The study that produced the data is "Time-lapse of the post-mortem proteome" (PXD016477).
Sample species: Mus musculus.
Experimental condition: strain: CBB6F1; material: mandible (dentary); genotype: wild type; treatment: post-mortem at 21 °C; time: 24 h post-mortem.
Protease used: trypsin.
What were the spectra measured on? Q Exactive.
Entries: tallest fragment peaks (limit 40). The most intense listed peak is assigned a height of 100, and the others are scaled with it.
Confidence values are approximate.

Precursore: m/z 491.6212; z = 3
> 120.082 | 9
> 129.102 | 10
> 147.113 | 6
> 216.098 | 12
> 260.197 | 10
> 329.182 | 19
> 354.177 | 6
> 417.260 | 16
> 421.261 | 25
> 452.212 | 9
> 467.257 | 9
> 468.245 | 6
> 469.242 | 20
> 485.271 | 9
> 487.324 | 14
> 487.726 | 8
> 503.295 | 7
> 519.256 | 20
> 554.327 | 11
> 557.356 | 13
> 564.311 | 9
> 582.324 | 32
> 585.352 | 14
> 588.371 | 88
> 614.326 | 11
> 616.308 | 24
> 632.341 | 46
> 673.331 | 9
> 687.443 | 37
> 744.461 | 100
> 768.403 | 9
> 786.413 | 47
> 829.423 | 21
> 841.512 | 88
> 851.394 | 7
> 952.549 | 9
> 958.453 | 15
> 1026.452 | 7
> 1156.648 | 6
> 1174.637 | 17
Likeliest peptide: IGKGFEPGVTNILK, 99%
PTMs: none | Theoretical neutral mass: 1471.8399 Da | Explained intensity: 74% | Backbone bonds with an ion: 9 of 13 | Source protein: Periostin (Postn, Q62009) | Residues the ladder does not order: I1-K3, G4-F5, N11-I12
Peak assignments:
147.113  y1
260.197  y2
487.324  y4
588.371  y5
687.443  y6
744.461  y7
841.512  y8
421.261  y8 2+
1174.637  y11
503.295  b5
632.341  b6
786.413  b8
129.102  y1-H2O
952.549  y9-H2O
614.326  b6-H2O
768.403  b8-H2O
216.098  int(TN)
329.182  int(TNI)
469.242  int(PGVTN)
582.324  int(PGVTNI)
120.082  imm F